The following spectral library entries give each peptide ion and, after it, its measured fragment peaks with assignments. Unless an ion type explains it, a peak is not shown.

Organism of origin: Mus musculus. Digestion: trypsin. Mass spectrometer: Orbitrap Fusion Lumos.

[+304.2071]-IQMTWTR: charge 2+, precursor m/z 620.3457
158.092: 22.0 y(1)-17, 159.091: 45.6 immonium W, 175.119: 100.0 y(1), 259.139: 30.7 y(2)-17, 276.166: 19.0 y(2), 305.214: 64.9 whole tag, 390.303: 39.0 a(1), 418.298: 85.7 b(1),
445.219: 9.6 y(3)-17, 462.245: 10.3 y(3), 546.357: 42.6 b(2), 563.293: 12.5 y(4), 677.396: 20.0 b(3), 760.433: 12.2 b(4)-18, 778.444: 24.6 b(4), 822.390: 27.7 y(6)
Certainty: 99%

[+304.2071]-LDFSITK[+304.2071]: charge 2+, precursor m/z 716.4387
120.080: 19.9 immonium F, 201.123: 4.5 SI internal, 305.214: 59.3 whole tag, 332.124: 4.3 DFS-18 internal, 350.134: 4.1 DFS internal, 390.303: 25.6 a(1), 418.298: 48.5 b(1), 451.320: 100.0 y(1),
533.325: 86.1 b(2), 552.367: 71.1 y(2), 652.398: 5.6 a(3), 665.452: 29.2 y(3), 680.393: 30.1 b(3), 749.412: 22.8 b(4)-18, 752.483: 28.6 y(4), 767.425: 76.5 b(4),
862.494: 8.5 b(5)-18, 880.507: 14.3 b(5), 899.551: 11.1 y(5), 981.555: 7.1 b(6), 1014.577: 26.4 y(6)
Certainty: 99%

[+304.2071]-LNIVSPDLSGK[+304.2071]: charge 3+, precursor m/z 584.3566
185.092: 15.7 SP internal, 201.123: 7.6 LS internal, 213.087: 54.1 PD internal, 300.119: 27.3 SPD internal, 305.215: 24.6 whole tag, 326.172: 11.1 PDL internal, 390.304: 13.6 a(1), 413.203: 6.7 SPDL internal,
418.299: 51.5 b(1), 451.320: 69.1 y(1), 460.773: 7.6 y(6)^2, 504.347: 4.8 a(2), 508.342: 66.1 y(2), 532.342: 95.8 b(2), 595.374: 86.9 y(3), 617.431: 29.0 a(3),
645.426: 100.0 b(3), 708.458: 22.4 y(4), 716.500: 5.9 a(4), 744.494: 46.9 b(4), 813.515: 9.4 b(5)-18, 823.485: 16.5 y(5), 831.526: 40.3 b(5), 920.537: 14.8 y(6),
1007.570: 17.6 y(7), 1043.605: 11.8 b(7)
Certainty: 99%

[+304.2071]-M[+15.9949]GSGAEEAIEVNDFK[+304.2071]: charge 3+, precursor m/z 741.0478
120.081: 19.6 immonium F, 201.087: 13.5 AE internal, 215.139: 9.1 IE-28 internal, 241.082: 11.0 EE-18 internal, 243.134: 9.6 IE internal, 259.092: 17.5 EE internal, 305.214: 45.4 whole tag, 329.145: 7.3 VND internal,
451.320: 100.0 y(1), 452.250: 16.4 b(1), 589.327: 7.5 b(4)-64, 596.303: 10.1 b(3), 598.389: 46.1 y(2), 635.312: 10.6 b(4)-18, 653.325: 58.0 b(4), 660.365: 14.1 b(5)-64,
713.417: 18.2 y(3), 724.362: 70.7 b(5), 789.407: 14.9 b(6)-64, 827.458: 35.2 y(4), 853.404: 55.0 b(6), 918.449: 21.9 b(7)-64, 926.531: 11.0 y(5), 982.446: 37.2 b(7),
989.485: 32.5 b(8)-64, 1053.483: 66.1 b(8)
Certainty: 99%